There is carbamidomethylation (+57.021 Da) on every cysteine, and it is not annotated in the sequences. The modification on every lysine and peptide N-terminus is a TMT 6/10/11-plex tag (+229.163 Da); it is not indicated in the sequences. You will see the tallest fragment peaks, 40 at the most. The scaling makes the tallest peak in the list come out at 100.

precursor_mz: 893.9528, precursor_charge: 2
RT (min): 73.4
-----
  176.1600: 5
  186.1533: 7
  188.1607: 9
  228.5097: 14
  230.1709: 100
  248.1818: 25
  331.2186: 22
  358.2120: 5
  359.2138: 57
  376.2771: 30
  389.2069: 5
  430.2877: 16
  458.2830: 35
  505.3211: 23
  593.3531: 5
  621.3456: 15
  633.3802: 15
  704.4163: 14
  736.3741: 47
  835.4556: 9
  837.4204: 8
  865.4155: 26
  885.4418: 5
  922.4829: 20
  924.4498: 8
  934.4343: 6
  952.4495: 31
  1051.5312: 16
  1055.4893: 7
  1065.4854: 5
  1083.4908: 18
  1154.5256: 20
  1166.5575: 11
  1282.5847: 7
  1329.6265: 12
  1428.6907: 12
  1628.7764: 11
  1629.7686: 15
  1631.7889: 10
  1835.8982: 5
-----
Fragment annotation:
* 376.2771 = y1 +K
* 505.3211 = y2 +E
* 633.3802 = y3 +Q
* 704.4163 = y4 +A
* 835.4556 = y5 +M
* 922.4829 = y6 +S
* 1051.5312 = y7 +E
* 1166.5575 = y8 +D
* 1329.6265 = y9 +Y
* 1428.6907 = y10 +V
* 359.2138 = b1 +E
* 458.2830 = b2 +V
* 621.3456 = b3 +Y
* 736.3741 = b4 +D
* 865.4155 = b5 +E
* 952.4495 = b6 +S
* 1083.4908 = b7 +M
* 1154.5256 = b8 +A
* 1282.5847 = b9 +Q
* 934.4343 = b6-H2O
* 1065.4854 = b7-H2O
* 331.2186 = a1
* 430.2877 = a2
* 593.3531 = a3
* 837.4204 = a5
* 924.4498 = a6
* 1055.4893 = a7
* 885.4418 = prec-NH3^2+
* 230.1709 = cleaved tag
Sequences that fit:
1. EVYDESMAQEK (confidence 0.99)
Mods: only the fixed ones
Monoisotopic mass: 1785.8861 Da
Precursor mass error: +2.8 ppm
Explained intensity: 84%
Cleavages seen: 10 of 10
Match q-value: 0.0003
From protein: Protein SNQ2 (SNQ2, P32568)
Position in protein: 476-486
Species: Saccharomyces cerevisiae
Observed mass: 1785.891 Da

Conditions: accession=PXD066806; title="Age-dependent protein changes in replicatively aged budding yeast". The sample derives from Saccharomyces cerevisiae. Recorded for this sample: strain: BY4743 (diploid); material: isolated nuclei. For digestion, trypsin was used. The instrument was Q Exactive.